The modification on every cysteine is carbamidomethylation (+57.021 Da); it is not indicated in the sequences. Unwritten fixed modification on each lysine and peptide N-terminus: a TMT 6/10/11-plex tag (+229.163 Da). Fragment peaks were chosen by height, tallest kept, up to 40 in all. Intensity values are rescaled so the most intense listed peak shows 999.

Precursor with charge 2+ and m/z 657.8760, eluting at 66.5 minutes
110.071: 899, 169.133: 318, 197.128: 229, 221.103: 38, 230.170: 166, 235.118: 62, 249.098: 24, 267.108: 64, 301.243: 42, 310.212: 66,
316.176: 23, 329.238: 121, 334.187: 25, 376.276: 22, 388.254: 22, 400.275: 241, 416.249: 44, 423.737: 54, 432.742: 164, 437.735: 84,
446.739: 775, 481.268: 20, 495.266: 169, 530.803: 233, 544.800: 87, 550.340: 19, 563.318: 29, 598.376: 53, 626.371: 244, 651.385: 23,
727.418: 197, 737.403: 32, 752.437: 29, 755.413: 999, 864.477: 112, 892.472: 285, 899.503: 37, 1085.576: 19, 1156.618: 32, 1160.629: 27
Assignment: WFTTSSK
Match probability: 0.90
Precursor mass error: -0.8 ppm
Share of listed intensity explained: 6%
Bonds covered: 5 of 6
Identified fragments:
ion	m/z
cleaved tag	230.170
y_1	376.276
a_1	388.254
b_1	416.249
y_3	550.340
b_2	563.318
y_4	651.385
y_5	752.437
y_6	899.503

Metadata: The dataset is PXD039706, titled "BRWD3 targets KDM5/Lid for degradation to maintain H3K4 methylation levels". The sample material stems from Drosophila melanogaster. The sample: material: embryos; time: 18-24 h after egg laying; extract: anti-HA immunoprecipitation; mixed conditions: BRWD3-HA IP and Oregon-R control IP, 3 replicates each. Protease: trypsin. Measured on Orbitrap Fusion (HCD).